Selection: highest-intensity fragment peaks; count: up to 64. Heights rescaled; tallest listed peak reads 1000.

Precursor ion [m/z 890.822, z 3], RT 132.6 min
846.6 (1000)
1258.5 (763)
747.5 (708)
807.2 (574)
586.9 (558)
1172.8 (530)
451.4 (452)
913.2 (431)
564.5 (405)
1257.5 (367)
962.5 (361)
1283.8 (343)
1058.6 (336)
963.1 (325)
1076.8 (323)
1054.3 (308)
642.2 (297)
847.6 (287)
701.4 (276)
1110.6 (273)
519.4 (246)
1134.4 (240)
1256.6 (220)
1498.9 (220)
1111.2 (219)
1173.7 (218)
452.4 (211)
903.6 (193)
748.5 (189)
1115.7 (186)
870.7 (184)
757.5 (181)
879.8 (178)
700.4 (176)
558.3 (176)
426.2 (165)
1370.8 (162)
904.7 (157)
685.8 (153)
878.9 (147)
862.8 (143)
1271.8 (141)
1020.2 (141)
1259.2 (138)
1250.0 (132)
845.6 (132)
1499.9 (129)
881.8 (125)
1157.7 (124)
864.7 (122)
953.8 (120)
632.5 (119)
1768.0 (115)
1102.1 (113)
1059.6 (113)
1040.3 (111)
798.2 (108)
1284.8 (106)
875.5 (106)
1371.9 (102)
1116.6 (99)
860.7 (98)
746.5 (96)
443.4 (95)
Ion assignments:
451.4 y(1)
519.4 b(2)
564.5 y(2)
586.9 y(7)^2
632.5 b(3)
685.8 b(10)^2
700.4 y(9)^2
701.4 y(3)
747.5 b(4)
748.5 b(4) isotope
757.5 y(10)^2
798.2 y(11)-H2O^2
807.2 y(11)^2
846.6 b(5)
847.6 b(5) isotope
864.7 y(12)^2
875.5 b(14)-H2O^2
903.6 y(4)
913.2 y(13)^2
953.8 y(14)-H2O^2
962.5 y(14)^2
1020.2 y(15)^2
1054.3 b(16)^2
1058.6 b(7)
1059.6 b(7) isotope
1076.8 y(16)^2
1110.6 b(17)^2
1115.7 y(6)
1116.6 y(6) isotope
1134.4 y(17)^2
1157.7 b(8)
1172.8 y(7)
1173.7 y(7) isotope
1271.8 b(9)
1283.8 y(8)-NH3
1284.8 y(8)-NH3 isotope
1370.8 b(10)
1371.9 b(10) isotope
1498.9 b(11)
1499.9 b(11) isotope
1768.0 b(14)
Potential peptides:
- (tmtpro)-VDIDVPDVNVQGPDW(ox)HLK(tmtpro), 85%
PTMs: a TMTpro tag on the N-terminus, oxidation on W15 and a TMTpro tag on K18; Formula: C108[13C]14H190N26[15N]4O36; Calculated monoisotopic mass: 2669.4310 Da; Explained intensity: 71%; Bonds covered: 16 of 17; From protein: Neuroblast differentiation-associated protein AHNAK (AHNAK, Q09666); Residues: 2876-2893; Organism: Homo sapiens; Order not fixed by the main ion series: P13-D14

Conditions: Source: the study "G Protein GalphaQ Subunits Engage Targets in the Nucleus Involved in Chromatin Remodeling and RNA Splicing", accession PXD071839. The biological source of the sample is Homo sapiens. Sample details: strain: HEK293A; material: cells; extract: streptavidin pulldown of biotinylated proteins; multiplexed conditions: Galphaq(Q209L)-TurboID, Galphaq(wild type)-TurboID, TurboID-CaaX control. The protease here was trypsin. MS2 spectra: CID, acquired on Orbitrap Fusion. Fragment masses are of low resolution, good to about 0.5 m/z.